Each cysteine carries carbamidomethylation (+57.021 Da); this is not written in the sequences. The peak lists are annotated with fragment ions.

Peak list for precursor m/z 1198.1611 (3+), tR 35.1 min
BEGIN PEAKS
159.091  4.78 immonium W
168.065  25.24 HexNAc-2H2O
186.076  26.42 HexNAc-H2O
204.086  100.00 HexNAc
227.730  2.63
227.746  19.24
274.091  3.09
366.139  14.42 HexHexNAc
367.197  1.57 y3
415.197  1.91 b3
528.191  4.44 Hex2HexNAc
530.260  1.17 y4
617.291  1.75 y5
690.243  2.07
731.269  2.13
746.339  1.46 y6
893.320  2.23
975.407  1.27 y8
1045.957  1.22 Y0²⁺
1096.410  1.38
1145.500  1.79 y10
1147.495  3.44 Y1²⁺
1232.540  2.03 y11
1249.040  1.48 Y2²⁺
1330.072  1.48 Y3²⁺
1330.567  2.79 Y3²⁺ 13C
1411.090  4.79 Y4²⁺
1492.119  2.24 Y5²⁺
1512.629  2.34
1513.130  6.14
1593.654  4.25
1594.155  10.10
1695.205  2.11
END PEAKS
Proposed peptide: LDWLGN[+1501.5553]CSGLNDESYGYK
Confidence in the match: 90%
PTMs: an N-glycan of composition HexNAc5Hex3 on N6
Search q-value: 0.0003

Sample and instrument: The enzyme used for digestion was trypsin. Fragment ions were generated by HCD.